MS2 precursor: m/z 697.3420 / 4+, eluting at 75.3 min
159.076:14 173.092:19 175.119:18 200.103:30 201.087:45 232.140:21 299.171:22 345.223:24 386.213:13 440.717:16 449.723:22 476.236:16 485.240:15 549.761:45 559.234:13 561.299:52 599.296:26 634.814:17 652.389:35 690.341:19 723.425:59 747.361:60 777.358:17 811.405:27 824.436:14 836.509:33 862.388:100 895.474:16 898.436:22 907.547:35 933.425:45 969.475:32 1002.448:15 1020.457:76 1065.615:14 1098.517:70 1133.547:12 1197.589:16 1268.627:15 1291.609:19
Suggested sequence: AASRPVNDSAEVAQVGTISAN(deam)GESEIGR, probability 0.99
Mods: deamidation on N21 | Elemental formula: C113H188N36O46 | Calculated monoisotopic mass: 2785.3478 Da | Matched intensity: 80% | Cleavages seen: 18 of 27 | Protein match: Chaperonin GroEL (groEL, Q5LV15) | Protein positions: 133-160 | Protein's organism: Ruegeria pomeroyi
Ions assigned:
  159.076 internal AS
  173.092 internal AE-CO
  175.119 y1
  200.103 internal AQ
  201.087 internal AE
  232.140 y2
  299.171 internal VAQ
  345.223 y3
  386.213 b4
  440.717 b9-H2O²⁺
  449.723 b9²⁺
  476.236 b10-H2O²⁺
  485.240 b10²⁺
  549.761 b11²⁺
  561.299 y5
  599.296 b12²⁺
  634.814 b13²⁺
  690.341 y6
  747.361 y7
  811.405 b8
  862.388 y8
  898.436 b9
  933.425 y9
  969.475 b10
  1002.448 y10-H2O
  1020.457 y10
  1098.517 b11
  1133.547 y11
  1197.589 b12
  1268.627 b13
  1291.609 y13

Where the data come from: Species listed for the study: Alteromonas macleodii and Ruegeria pomeroyi DSS-3. Experimental condition: strain: DSS-3; material: cells; medium: acetate. Protease for the digest: trypsin. The mass spectrometer was Orbitrap Fusion.